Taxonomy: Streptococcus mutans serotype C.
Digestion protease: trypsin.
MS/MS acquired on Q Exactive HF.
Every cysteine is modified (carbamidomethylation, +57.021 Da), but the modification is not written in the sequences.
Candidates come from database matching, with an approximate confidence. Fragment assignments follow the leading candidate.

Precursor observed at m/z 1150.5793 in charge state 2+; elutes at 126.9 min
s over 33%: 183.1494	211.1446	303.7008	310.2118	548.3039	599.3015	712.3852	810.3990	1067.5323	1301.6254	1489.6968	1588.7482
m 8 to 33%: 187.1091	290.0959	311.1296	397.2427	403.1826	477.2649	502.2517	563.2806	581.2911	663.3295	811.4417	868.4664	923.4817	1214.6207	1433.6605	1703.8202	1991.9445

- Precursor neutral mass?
  Using (m/z − 1.00728) × 2, the mass is 2299.144 Da.

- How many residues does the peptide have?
  Its length is 22 residues.

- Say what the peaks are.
  477.2649 y4, 548.3039 y5 +A, 663.3295 y6 +D, 810.3990 y7 +F, 923.4817 y8 +L, 1067.5323 y10 +GS, 1301.6254 y12 +SF, 1489.6968 y14 +GM, 1588.7482 y15 +V, 211.1446 b2 +PI, 310.2118 b3 +V, 397.2427 b4 +S, 599.3015 b6 +SD, 712.3852 b7 +I, 868.4664 b9 +VG, 581.2911 b6-H2O, 183.1494 a2, 187.1091 int(VS), 290.0959 int(SSD), 403.1826 int(SSDI)

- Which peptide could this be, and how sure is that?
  {"PIVSSDIVGMSFGSLFDATQTK": "99%"}

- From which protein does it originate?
  Glyceraldehyde-3-phosphate dehydrogenase (gapC, Q8DVV3), residues 278 to 299.